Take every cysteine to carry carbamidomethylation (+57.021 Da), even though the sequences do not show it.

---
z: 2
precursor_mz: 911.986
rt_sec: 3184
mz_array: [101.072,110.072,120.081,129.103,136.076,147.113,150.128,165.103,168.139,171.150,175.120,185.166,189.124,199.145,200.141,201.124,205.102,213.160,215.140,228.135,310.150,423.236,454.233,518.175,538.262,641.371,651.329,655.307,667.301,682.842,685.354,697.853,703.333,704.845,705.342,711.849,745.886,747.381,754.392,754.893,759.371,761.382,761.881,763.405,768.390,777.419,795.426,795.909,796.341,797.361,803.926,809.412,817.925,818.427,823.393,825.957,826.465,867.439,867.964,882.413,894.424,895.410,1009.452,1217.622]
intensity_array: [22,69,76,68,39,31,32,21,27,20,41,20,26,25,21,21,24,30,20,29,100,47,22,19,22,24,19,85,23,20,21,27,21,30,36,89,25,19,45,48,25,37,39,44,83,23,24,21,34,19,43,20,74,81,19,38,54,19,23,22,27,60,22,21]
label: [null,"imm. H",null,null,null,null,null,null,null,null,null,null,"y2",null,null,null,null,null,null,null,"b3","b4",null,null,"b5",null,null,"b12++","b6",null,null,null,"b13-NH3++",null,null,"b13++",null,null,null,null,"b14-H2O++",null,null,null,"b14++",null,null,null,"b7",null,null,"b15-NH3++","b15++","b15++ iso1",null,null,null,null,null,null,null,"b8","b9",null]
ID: TAHLDEEVNKGDILVVA - firm
Formula: C79H131N21O28
Calculated mass: 1821.9472 Da
Bonds covered: 11 of 16
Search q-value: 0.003
Organism: Homo sapiens
Termini: one end was not made by the enzyme

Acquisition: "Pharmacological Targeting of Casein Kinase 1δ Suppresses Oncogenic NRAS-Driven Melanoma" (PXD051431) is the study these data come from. The sample analysed here came from Homo sapiens. The study asks how oncogenic NRAS Q61 mutants are stabilised in melanoma and identifies CK1δ and the deubiquitinase USP46 as regulators. Tandem affinity purification coupled to mass spectrometry was used to find interactors of FLAG-S-tagged NRAS Q61R and USP46, compared with an empty vector control, in melanoma cells. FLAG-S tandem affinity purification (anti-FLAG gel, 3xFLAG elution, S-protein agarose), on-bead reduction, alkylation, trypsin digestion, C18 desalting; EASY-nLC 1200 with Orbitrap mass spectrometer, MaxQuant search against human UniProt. Recorded for this sample: strain: SK-MEL-103; material: cells; treatment: bait: FLAG-S-NRAS Q61R; extract: tandem affinity purification (anti-FLAG then S-protein). The enzyme used for digestion was trypsin. Instrument = Q Exactive; fragmentation = HCD.